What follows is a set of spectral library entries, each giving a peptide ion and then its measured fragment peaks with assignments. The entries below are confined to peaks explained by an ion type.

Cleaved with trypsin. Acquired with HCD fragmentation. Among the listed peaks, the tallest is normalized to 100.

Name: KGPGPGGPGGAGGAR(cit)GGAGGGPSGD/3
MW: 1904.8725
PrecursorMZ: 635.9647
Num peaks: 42
155.081 12 GP internal
157.097 18 PS-CO internal
167.081 22 PS-H2O internal
173.056 15 y2-H2O
185.092 24 PS internal
191.066 100 y2
212.103 16 GPG internal
224.103 24 GPS-H2O internal
242.113 18 GPS internal
278.098 20 y3
357.139 18 y4-H2O
375.151 70 y4
381.698 15 b10++
417.216 24 b11++
432.172 31 y5
445.727 22 b12++
474.238 35 b13++
489.194 12 y6
509.756 31 b14++
546.215 25 y7
551.294 19 b7
579.785 23 b15-NH3++
588.298 31 b15++
629.958 18 parent-H2O+++
630.293 26 parent-NH3+++
645.322 13 b17++
680.842 14 b18++
700.838 13 b19-NH3++
713.284 14 y10-H2O
731.295 33 y10
737.858 23 b20++
757.860 32 b21-NH3++
762.393 24 b10
766.371 96 b21++
833.426 28 b11
849.409 15 b23-H2O++
849.905 23 b23-NH3++
858.412 45 b23++
858.915 58 b23++ 13C
890.439 18 b12
947.470 32 b13
1018.507 29 b14
Reliability: 90%